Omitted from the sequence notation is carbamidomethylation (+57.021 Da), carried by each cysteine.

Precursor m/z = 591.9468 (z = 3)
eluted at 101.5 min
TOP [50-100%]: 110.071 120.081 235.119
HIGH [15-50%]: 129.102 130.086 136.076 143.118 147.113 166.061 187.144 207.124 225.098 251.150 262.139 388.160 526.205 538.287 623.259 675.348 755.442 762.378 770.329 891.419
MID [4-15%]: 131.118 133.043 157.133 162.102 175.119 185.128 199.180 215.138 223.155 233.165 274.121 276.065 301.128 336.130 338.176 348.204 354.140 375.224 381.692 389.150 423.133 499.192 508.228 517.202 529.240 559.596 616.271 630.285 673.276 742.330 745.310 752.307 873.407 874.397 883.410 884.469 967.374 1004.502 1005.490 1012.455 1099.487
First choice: PHLCDFLESHYLDK [very strong, 99%]
Modifications: only the fixed ones
Formula: C80H116N20O24S
Precursor mass error: -0.4 ppm
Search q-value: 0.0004
Observed mass: 1772.819 Da
Order taken from the database: none
Assignments: 147.11 y1, 262.14 y2, 375.22 y3, 538.29 y4, 675.35 y5, 338.18 y5^2+, 762.38 y6, 381.69 y6^2+, 891.42 y7, 1004.50 y8, 559.60 y13^3+, 235.12 b2, 348.20 b3, 508.23 b4, 623.26 b5, 770.33 b6, 883.41 b7, 1012.46 b8, 1099.49 b9, 129.10 y1-H2O, 130.09 y1-NH3, 873.41 y7-H2O, 874.40 y7-NH3, 207.12 a2, 742.33 a6, 223.16 internal-HL-CO, 225.10 internal-SH, 251.15 internal-HL, 274.12 internal-LC, 276.07 internal-CD, 301.13 internal-HY, 336.13 internal-ESH-H2O, 354.14 internal-ESH, 388.16 internal-SHY, 389.15 internal-LCD, 423.13 internal-CDF, 517.20 internal-ESHY, 526.21 internal-HLCD, 529.24 internal-HYLD, 110.07 immonium H, 120.08 immonium F, 133.04 immonium C(cam), 136.08 immonium Y

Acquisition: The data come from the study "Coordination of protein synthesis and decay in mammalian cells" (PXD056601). The sample was taken from Mus musculus. Digestion was done with trypsin. These are HCD spectra acquired on Orbitrap Exploris 480.